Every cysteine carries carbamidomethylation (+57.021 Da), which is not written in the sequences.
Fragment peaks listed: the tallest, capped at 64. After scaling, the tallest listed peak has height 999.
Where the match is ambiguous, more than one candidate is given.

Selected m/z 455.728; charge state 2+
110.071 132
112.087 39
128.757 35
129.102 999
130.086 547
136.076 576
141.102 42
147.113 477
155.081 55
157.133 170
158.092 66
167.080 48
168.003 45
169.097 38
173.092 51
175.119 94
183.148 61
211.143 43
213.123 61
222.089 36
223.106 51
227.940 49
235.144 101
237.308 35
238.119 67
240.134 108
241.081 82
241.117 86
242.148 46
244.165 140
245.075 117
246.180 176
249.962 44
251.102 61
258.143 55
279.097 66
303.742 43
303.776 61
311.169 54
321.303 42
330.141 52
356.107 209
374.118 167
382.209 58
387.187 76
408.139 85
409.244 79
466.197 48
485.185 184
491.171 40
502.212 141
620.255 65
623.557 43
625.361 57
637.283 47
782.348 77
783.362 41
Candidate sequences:
1. KEEDYVK	99%
Mods: none; Theoretical neutral mass: 909.4444 Da; Matched intensity: 62%; Cleavages seen: 6 of 6; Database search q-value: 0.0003; Observed mass: 909.441 Da; Residues whose order the peaks leave open: none
Ion assignments: y1-H2O (129.102); y1-NH3 (130.086); immonium Y (136.076); y1 (147.113); b2-H2O (240.134); b2-NH3 (241.117); y2 (246.180); b2 (258.143); EED-H2O internal (356.107); EED internal (374.118); b3 (387.187); EDY internal (408.139); y3 (409.244); b4-NH3 (485.185); b4 (502.212); y6 (782.348)

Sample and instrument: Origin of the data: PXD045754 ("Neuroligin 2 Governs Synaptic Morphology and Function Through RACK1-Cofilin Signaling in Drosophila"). Sample origin: Drosophila melanogaster. The peptides result from digestion with trypsin. Acquisition details: instrument Q Exactive, fragmentation HCD.